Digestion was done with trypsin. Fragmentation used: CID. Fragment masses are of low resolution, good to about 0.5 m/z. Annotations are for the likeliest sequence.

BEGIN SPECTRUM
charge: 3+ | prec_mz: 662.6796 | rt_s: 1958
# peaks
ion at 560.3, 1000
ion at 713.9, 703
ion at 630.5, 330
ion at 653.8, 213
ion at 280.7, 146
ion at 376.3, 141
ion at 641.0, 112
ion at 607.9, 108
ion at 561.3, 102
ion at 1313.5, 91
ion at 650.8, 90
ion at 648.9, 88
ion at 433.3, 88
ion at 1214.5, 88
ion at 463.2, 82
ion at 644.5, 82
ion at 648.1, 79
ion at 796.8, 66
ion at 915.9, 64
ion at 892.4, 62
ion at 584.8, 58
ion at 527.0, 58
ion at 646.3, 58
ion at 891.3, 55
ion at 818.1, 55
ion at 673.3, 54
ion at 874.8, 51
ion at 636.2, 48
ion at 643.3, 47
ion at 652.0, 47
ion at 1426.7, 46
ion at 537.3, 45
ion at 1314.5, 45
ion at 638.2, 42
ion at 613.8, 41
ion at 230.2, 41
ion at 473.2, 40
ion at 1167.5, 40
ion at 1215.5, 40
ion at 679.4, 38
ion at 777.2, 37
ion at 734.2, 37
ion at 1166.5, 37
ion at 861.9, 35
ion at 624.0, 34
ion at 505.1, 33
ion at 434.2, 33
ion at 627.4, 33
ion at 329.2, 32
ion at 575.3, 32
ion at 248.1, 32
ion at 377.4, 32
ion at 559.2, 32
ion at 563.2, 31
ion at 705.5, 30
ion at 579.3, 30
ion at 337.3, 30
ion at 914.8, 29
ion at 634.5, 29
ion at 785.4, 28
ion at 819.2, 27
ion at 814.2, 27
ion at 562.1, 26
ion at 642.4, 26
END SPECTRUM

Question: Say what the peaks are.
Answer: y3++ at 280.7; b3 at 329.2; y4++ at 337.3; y1 at 376.3; y1 13C at 377.4; y2 at 463.2; y3 at 560.3; y3 13C at 561.3; b11++ at 579.3; b12++ at 607.9; y10++ at 630.5; y4 at 673.3; b14++ at 713.9; b16-H2O++ at 796.8; b8 at 814.2; b12 at 1214.5; b12 13C at 1215.5; b13 at 1313.5; b13 13C at 1314.5; b14 at 1426.7

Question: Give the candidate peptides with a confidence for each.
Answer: QVTPDGESDEVGVIPSK[TMT6plex] [0.99]

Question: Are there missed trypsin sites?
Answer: It has none.

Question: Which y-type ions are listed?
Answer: y1, y2, y3, y4 and y10.

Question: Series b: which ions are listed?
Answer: b3, b8, b11, b12, b13 and b14.

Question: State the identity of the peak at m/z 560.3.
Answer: The ion y3 accounts for m/z 560.3: the last 3 residues (PSK), charge 1+.